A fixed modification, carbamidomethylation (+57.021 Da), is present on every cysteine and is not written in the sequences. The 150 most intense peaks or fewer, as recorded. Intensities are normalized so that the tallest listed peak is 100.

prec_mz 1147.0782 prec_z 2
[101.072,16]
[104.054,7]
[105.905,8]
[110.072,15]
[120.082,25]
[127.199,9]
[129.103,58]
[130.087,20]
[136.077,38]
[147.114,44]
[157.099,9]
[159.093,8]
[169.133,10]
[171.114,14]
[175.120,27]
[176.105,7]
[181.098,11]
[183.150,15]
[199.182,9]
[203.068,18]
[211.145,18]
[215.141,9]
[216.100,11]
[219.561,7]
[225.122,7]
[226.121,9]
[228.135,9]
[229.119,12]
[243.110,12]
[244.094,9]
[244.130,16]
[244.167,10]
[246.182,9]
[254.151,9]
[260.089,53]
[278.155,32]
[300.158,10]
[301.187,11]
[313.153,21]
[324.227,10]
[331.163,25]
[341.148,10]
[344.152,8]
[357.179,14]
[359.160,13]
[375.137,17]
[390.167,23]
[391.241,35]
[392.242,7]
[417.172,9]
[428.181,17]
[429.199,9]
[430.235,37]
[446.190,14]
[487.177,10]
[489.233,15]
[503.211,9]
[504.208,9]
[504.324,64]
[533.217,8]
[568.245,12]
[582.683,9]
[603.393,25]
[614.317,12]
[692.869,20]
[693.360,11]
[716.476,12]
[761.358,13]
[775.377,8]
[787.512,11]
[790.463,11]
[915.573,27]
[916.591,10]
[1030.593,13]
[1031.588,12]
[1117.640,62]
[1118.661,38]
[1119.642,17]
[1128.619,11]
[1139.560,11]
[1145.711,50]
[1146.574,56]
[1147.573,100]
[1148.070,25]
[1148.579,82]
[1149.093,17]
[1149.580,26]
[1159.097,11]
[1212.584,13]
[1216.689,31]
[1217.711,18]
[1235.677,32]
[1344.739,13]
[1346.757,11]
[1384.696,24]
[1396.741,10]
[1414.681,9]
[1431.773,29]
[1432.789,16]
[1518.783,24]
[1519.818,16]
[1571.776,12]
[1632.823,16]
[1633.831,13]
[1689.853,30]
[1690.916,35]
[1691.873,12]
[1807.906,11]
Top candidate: SDGVSSAGNSSQVSDGAALVLLMK
Estimated confidence: firm
Also possible: none close
Elemental formula: C94H161N27O37S; Theoretical neutral mass: 2292.1267 Da; Precursor mass error: +6.6 ppm; Intensity explained: 35%; Bond coverage: 18 of 23; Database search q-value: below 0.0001; Organism: Candida albicans; Observed mass: 2292.142 Da; Order not shown by the fragments: S1-D2, A7-S10, G16-A17
What each peak is: Q immonium (101.07) | M immonium (104.05) | y1-H2O (129.10) | y1-NH3 (130.09) | y1 (147.11) | b2 (203.07) | int. SAG (216.10) | int. GVS-H2O (226.12) | int. AGN (243.11) | int. DGA (244.09) | int. GVS (244.13) | b3 (260.09) | y2 (278.16) | a4 (331.16) | b4-H2O (341.15) | b4 (359.16) | y3 (391.24) | y3 iso1 (392.24) | int. NSSQ (417.17) | b5-H2O (428.18) | b5 (446.19) | y4 (504.32) | b6 (533.22) | y5 (603.39) | y6 (716.48) | y7 (787.51) | y9 (915.57) | y10 (1030.59) | y10 iso1 (1031.59) | y11 (1117.64) | y12 (1216.69) | y13 (1344.74) | y14 (1431.77)

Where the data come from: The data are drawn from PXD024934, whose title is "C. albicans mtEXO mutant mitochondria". In terms of species, the sample is from Candida albicans. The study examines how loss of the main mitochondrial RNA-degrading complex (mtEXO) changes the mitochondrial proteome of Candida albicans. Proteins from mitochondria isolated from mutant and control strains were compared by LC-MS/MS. Sample details: material: isolated mitochondria; extract: FASP trypsin digest. Digestion enzyme: trypsin. Acquisition: HCD on LTQ Orbitrap Elite.